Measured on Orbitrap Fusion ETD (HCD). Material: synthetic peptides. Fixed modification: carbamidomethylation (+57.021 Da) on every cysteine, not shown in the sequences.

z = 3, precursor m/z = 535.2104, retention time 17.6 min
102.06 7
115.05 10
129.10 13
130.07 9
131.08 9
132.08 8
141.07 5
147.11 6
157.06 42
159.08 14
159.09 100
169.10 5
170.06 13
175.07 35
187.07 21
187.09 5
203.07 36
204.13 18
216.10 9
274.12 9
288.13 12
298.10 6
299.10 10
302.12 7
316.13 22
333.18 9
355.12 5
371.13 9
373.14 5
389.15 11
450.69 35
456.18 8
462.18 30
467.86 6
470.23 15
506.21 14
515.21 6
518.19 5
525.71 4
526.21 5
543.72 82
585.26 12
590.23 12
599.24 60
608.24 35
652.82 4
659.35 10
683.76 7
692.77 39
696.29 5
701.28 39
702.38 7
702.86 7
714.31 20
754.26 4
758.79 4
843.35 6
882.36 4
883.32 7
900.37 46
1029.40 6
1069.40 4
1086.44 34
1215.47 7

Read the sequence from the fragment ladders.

The precursor at m/z 535.2104, charge 3+, has a neutral mass of 1602.609 Da.

For the y series, read from the C-terminus and start from water plus a proton (19.018):
y1 147.11: +128.09 = K
y2 204.13: +57.02 = G
y3 333.18: +129.05 = E
y4 470.23: +137.05 = H
y5 585.26: +115.03 = D
y6 714.31: +129.05 = E
y7 843.35: +129.04 = E
y8 900.37: +57.02 = G
y? 1086.44: +186.07 = perhaps W, or A + D, or E + G (order unknown)
y? 1215.47: +129.03 = E
MH+ minus the last y ion: 388.15 = a gap, left open

b series (read from the N-terminus; start 1.007, a proton):
b2 203.07: +202.06 = perhaps A + M, or D + S (order unknown)
b3 389.15: +186.08 = W
b4 518.19: +129.04 = E

Combined: [gap 202.06]WE[gap 186.07]GEEDHEGK. These steps give only the mass of each gap.

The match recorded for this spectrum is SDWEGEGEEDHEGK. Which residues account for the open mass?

202.06: SD, 202.059 by calculation
186.07: GE, 186.064 by calculation
Whole peptide: calculated 1602.607 Da, measured 1602.609.

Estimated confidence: confident
Fragment assignments:
imm E	102.06
y1-H2O	129.10
y1	147.11
internal EG-CO	159.08
imm W	159.09
a2	175.07
internal EG	187.07
b2	203.07
y2	204.13
internal DW-CO	274.12
internal WE-CO	288.13
internal DW	302.12
internal WE	316.13
y3	333.18
b3-H2O	371.13
internal WEG	373.14
b3	389.15
y8++	450.69
y12+++	467.86
y4	470.23
y9-H2O++	506.21
y9++	515.21
b4	518.19
y10++	543.72
y5	585.26
y11-H2O++	599.24
y11++	608.24
y12-NH3++	692.77
y6-H2O	696.29
y12++	701.28
y6	714.31
y13++	758.79
y7	843.35
y8-H2O	882.36
y8	900.37
y10	1086.44
y11	1215.47